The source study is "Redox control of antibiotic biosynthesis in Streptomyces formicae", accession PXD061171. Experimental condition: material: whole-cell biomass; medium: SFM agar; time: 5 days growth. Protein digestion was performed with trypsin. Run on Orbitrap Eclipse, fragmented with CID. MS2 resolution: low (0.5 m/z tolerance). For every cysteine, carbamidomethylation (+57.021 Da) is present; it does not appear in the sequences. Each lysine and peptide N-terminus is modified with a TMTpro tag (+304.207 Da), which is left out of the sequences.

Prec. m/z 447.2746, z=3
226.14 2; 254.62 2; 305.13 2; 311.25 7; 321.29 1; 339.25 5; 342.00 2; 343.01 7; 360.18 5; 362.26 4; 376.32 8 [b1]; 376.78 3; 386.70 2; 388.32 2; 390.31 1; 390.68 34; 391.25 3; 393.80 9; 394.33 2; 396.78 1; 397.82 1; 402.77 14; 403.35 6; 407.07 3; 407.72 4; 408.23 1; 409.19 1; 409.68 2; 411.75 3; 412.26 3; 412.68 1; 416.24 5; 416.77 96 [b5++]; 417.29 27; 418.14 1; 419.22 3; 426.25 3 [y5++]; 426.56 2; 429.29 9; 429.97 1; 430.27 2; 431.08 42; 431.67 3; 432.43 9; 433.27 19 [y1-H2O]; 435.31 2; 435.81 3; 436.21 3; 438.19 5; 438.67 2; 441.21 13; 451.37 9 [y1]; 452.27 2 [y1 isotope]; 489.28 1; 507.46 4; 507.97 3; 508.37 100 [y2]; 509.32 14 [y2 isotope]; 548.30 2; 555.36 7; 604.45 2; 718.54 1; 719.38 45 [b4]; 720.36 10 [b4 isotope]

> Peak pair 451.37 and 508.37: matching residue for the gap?
Gap of 57.00 observed, consistent with residue mass 57.02 for glycine (G).

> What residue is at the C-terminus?
K = lysine.

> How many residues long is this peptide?
It has 7 residues.

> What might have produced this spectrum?
ALDDIGK, probability 0.95

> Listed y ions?
y1, y2 and y5.

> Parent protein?
Putative secreted protein (KY5_3040c, A0A291Q919), residues 68 to 74.